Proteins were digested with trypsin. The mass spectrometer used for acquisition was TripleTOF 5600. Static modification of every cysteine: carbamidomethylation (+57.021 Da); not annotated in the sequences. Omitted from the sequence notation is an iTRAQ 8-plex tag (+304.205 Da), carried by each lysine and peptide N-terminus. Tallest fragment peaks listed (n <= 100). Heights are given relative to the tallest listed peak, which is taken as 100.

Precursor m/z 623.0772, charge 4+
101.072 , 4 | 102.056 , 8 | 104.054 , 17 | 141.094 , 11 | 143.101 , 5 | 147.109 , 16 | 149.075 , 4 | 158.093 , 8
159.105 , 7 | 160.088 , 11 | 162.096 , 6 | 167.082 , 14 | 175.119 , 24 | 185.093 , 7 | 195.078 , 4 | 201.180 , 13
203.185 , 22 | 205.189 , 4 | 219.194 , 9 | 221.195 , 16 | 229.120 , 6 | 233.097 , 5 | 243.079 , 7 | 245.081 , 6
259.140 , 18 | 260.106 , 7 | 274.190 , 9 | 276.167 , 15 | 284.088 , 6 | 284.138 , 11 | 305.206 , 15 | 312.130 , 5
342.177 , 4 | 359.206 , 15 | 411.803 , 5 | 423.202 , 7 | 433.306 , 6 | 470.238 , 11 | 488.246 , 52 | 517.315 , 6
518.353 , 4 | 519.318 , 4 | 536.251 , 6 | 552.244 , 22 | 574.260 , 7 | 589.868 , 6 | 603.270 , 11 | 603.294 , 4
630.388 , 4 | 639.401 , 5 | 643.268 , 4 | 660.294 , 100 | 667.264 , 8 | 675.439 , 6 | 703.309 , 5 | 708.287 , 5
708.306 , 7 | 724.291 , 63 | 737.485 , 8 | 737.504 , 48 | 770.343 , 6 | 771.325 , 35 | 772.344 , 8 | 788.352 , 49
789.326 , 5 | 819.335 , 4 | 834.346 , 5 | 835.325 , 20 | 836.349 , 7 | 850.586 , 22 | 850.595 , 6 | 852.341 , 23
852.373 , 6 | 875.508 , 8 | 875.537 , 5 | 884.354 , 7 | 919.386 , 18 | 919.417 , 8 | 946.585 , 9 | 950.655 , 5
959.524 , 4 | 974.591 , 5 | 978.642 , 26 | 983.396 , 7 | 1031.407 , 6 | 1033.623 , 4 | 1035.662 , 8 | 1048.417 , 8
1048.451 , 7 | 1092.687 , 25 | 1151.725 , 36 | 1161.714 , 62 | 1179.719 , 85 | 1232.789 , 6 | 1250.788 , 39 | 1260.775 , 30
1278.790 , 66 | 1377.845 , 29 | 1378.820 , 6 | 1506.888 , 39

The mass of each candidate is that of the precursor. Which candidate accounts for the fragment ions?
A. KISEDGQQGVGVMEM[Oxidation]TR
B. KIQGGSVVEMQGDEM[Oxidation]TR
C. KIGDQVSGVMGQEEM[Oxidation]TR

B, namely KIQGGSVVEMQGDEM[Oxidation]TR. Matched b and y fragment ions: 6 for A, 17 for B and 6 for C.

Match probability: 99%
Peaks accounted for: 104.05 = imm(M); 158.09 = y1-NH3; 175.12 = y1; 259.14 = y2-NH3; 260.11 = int MQ; 276.17 = y2; 423.20 = y3; 552.24 = y4; 603.27 = y5-CH4SO; 667.26 = y5; 724.29 = y6; 737.50 = b1; 834.35 = y7-H2O; 835.33 = y7-NH3; 850.60 = b2; 852.34 = y7; 919.39 = y8-CH4SO; 950.66 = a3; 978.64 = b3; 983.40 = y8; 1035.66 = b4; 1092.69 = b5; 1151.73 = a6; 1161.71 = b6-H2O; 1179.72 = b6; 1250.79 = a7; 1260.78 = b7-H2O; 1278.79 = b7; 1377.85 = b8; 1506.89 = b9